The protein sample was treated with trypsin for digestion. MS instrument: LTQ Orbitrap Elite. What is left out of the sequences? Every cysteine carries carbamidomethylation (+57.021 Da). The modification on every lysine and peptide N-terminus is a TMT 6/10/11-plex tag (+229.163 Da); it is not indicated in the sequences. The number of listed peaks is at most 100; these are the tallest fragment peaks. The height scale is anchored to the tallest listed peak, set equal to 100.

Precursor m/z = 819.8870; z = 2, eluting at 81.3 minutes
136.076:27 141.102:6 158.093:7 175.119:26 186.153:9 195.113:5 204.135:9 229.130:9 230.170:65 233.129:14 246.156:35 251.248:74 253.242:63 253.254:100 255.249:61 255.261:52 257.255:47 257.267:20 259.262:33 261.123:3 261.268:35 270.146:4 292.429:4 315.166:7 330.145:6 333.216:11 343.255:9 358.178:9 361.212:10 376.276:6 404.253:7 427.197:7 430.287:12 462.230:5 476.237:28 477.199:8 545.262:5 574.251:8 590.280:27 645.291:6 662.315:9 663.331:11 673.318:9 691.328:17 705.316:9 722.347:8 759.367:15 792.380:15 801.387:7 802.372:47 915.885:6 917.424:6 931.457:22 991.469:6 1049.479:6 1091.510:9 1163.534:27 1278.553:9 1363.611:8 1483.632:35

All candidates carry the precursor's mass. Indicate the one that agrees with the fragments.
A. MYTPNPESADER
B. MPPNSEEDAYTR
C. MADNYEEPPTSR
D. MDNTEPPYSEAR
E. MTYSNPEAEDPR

Option: D; peptide: MDNTEPPYSEAR.

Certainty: very strong
Ions assigned: 230.170 intact tag; 246.156 y2; 476.237 b2; 1163.534 y10; 136.076 Imm-Y; 590.280 b3; 175.119 y1; 691.328 b4; 333.216 a1; 663.331 a4; 361.212 b1; 1278.553 y11; 358.178 int PPY; 673.318 b4-H2O; 229.130 y2-NH3; 705.316 y6-NH3; 574.251 int PPYSE; 477.199 int PYSE; 722.347 y6; 158.093 y1-NH3; 801.387 y7-H2O; 917.424 b6; 645.291 int PPYSEA; 462.230 y4